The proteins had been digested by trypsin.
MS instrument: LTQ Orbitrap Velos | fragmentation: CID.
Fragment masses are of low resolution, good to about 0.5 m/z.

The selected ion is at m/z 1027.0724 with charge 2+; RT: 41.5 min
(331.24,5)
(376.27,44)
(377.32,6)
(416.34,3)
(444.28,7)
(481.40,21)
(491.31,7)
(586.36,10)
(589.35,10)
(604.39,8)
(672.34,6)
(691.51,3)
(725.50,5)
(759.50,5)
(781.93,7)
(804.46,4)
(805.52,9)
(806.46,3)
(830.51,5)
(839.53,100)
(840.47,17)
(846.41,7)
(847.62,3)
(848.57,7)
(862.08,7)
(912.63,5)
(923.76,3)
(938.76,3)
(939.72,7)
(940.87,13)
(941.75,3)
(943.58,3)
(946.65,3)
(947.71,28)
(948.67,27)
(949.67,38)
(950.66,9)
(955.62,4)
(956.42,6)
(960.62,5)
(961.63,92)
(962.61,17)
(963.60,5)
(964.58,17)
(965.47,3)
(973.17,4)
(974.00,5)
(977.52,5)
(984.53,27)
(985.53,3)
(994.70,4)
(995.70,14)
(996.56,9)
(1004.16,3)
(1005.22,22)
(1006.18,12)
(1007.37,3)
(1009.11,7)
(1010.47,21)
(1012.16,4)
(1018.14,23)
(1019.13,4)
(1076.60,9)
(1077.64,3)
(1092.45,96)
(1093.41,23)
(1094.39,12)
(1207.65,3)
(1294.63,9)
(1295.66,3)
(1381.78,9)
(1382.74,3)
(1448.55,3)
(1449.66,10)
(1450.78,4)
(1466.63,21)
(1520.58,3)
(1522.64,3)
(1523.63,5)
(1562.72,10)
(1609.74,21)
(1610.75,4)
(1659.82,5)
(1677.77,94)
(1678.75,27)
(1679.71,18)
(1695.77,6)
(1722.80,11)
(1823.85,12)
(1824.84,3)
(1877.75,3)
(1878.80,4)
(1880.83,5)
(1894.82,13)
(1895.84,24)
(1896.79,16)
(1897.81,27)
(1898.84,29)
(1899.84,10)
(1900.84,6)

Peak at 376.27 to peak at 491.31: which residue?
Taking the difference yields 115.04, in agreement with aspartate (D), residue mass 115.03.

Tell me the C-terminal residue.
Lysine [K].

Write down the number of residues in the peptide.
Residue count: 11.

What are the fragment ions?
331.24: b1, 376.27: y1, 377.32: y1 M+1, 416.34: a2, 444.28: b2, 491.31: y2, 586.36: y3-H2O, 604.39: y3, 672.34: b3, 691.51: y8 2+, 759.50: b4, 805.52: y9 2+, 839.53: b10 2+, 846.41: b5, 862.08: y10 2+, 943.58: y4-H2O, 961.63: y4, 962.61: y4 M+1, 977.52: b6, 1018.14: prec-H2O 2+, 1076.60: y5, 1077.64: y5 M+1, 1092.45: b7, 1093.41: b7 M+1, 1207.65: y6, 1294.63: y7, 1295.66: y7 M+1, 1381.78: y8, 1382.74: y8 M+1, 1449.66: b8, 1450.78: b8 M+1, 1562.72: b9, 1609.74: y9, 1610.75: y9 M+1, 1659.82: b10-H2O, 1677.77: b10, 1678.75: b10 M+1, 1722.80: y10

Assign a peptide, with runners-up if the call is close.
[+229.1629]-TIC[+125.0477]SSMDK[+229.1629]LDK[+229.1629] (99%)

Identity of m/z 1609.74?
m/z 1609.74: y9, the last 9 residues (CSSMDKLDK), charge 1+.